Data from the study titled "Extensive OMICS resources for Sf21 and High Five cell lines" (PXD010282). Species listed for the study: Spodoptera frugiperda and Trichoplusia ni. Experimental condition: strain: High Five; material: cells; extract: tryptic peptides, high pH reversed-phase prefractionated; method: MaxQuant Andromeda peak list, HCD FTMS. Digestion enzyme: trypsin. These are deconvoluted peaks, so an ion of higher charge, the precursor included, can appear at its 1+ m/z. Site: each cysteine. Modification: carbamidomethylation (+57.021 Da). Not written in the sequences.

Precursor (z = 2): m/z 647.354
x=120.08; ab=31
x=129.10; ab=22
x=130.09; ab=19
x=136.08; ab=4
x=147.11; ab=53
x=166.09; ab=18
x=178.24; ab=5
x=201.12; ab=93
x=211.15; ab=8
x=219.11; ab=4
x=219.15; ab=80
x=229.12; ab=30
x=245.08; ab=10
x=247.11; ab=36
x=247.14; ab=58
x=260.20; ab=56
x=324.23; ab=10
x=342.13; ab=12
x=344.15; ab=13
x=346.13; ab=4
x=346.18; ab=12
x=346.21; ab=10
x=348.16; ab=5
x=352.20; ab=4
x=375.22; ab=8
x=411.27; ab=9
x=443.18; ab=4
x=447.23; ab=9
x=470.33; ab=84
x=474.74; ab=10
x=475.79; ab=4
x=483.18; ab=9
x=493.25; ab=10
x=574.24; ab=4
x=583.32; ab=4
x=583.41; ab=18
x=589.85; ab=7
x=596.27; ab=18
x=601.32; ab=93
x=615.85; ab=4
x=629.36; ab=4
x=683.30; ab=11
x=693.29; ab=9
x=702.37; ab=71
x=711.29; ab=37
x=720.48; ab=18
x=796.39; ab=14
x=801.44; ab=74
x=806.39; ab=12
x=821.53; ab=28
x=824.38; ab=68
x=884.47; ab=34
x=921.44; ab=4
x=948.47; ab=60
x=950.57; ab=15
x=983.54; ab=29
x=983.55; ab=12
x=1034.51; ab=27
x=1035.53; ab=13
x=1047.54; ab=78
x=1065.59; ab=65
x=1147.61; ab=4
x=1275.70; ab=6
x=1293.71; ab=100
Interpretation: DLDETHLPLLK 0.99
Elemental formula: C58H96N14O19
Calculated monoisotopic mass: 1292.6976 Da
Intensity explained: 50%
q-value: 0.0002
Protein: m7GpppX diphosphatase (LOC113505511, A0A7E5WTA2)
Protein's organism: Trichoplusia ni
Observed mass: 1292.693 Da
Interpreted peaks: y1-H2O 129.10 | y1-NH3 130.09 | y1 147.11 | a2 201.12 | b2 229.12 | y2 260.20 | internal LPL 324.23 | b3 344.15 | internal THL 352.20 | y7^2 411.27 | y4 470.33 | y8^2 475.79 | internal DETH 483.18 | b5 574.24 | y5 583.41 | y10^2 589.85 | a6 683.30 | b6-H2O 693.29 | b6 711.29 | y6 720.48 | a7 796.39 | y7 821.53 | b7 824.38 | b8 921.44 | y8 950.57 | b9 1034.51 | y9 1065.59 | b10 1147.61 | prec 1293.71